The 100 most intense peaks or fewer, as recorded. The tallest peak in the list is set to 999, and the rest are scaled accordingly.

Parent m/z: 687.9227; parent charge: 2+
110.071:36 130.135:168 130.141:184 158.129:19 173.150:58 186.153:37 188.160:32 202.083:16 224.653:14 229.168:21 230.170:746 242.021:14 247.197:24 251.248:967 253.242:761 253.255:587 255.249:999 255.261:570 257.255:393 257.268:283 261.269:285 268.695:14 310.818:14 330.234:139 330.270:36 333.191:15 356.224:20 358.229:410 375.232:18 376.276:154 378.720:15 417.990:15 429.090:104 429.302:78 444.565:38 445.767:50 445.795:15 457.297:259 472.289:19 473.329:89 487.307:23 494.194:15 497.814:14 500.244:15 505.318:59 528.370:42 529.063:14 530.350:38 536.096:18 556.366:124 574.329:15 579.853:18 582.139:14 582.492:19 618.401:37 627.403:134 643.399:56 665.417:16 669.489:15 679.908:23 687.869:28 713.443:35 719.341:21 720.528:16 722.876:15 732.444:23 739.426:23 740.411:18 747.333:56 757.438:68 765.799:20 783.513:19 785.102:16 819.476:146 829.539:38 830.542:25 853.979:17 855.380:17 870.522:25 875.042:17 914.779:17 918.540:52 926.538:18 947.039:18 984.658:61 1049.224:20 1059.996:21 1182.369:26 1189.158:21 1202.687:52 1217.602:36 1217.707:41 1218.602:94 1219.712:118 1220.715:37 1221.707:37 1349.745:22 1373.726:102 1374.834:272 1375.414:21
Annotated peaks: y1 +K[TMT6plex] 376.28 | y2 +E 505.32 | y3 +L 618.40 | y4 +N 732.44 | y5 +S 819.48 | y6 +V 918.54 | b1 +[TMT6plex]-Q 358.23 | b2 +V 457.30 | b3 +V 556.37 | b4 +S 643.40 | b5 +N 757.44 | b6 +L 870.52 | y2-H2O 487.31 | b5-H2O 739.43 | b5-NH3 740.41 | a1 330.23 | a2 429.30 | a3 528.37 | precursor 1374.83 | intact tag 230.17 | reporter 130.14 | reporter 130.14
Candidate sequences: {"[TMT6plex]-QVVSNLEK[TMT6plex]": 0.99}
Molecular formula: C55[13C]8H109N13[15N]2O18
Monoisotopic mass: 1373.8284 Da
Mass error: +1.8 ppm
Share of listed intensity explained: 31%
Backbone bonds with an ion: 7 of 7
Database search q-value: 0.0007
Protein: Myosin, heavy chain 11a, smooth muscle (A0A3Q2CT38)
Protein's organism: Cyprinodon variegatus

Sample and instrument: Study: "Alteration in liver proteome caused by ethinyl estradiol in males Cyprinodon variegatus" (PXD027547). Biological source: Cyprinodon variegatus. Experimental condition: run type: fraction series; material: liver; sex: male; TMT mix: 5 ethinyl estradiol 100 ng/L pools and 5 solvent control (DMSO) pools; time: 7 days exposure. The proteins had been digested by trypsin. Instrument | LTQ Orbitrap Elite.